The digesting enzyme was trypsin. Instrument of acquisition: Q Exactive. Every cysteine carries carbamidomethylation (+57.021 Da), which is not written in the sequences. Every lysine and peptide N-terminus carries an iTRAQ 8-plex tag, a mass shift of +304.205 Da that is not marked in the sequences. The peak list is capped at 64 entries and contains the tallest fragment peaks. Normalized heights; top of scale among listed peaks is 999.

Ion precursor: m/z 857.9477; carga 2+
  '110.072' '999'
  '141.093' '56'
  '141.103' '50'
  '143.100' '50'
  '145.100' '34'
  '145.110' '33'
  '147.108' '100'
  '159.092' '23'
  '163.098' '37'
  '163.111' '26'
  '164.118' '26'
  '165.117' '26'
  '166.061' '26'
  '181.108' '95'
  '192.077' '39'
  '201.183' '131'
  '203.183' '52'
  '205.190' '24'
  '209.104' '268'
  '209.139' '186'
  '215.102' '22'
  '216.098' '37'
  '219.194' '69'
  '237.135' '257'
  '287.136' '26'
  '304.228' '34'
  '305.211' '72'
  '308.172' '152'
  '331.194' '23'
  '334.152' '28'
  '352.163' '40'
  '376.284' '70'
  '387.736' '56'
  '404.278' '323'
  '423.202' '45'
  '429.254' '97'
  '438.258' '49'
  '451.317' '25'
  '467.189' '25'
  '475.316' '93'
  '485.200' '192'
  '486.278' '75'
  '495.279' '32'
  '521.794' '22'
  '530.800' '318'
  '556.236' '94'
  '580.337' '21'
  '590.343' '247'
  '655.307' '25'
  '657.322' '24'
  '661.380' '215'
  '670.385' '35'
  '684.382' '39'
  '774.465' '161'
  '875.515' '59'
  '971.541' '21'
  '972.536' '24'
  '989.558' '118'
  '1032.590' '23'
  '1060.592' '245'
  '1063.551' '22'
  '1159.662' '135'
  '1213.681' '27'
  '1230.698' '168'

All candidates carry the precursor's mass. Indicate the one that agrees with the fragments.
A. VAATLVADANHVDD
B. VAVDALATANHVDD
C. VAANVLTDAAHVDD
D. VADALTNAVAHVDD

D - VADALTNAVAHVDD. Matched fragment ions of the b and y series: 5 for A, 5 for B, 7 for C and 14 for D.

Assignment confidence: 99%
Marked peaks: 110.07 = imm. H, 181.11 = int AH-CO, 209.10 = int AH, 209.14 = int HV-CO, 215.10 = int VD, 216.10 = int TN, 237.14 = int HV, 287.14 = int TNA, 305.21 = cleaved tag, 308.17 = int VAH, 352.16 = int HVD, 376.28 = a1, 404.28 = b1, 423.20 = int AHVD, 467.19 = y4-H2O, 475.32 = b2, 485.20 = y4, 556.24 = y5, 590.34 = b3, 655.31 = y6, 661.38 = b4, 684.38 = b11^2, 774.47 = b5, 875.52 = b6, 971.54 = b7-H2O, 972.54 = b7-NH3, 989.56 = b7, 1060.59 = b8, 1159.66 = b9, 1213.68 = b10-NH3, 1230.70 = b10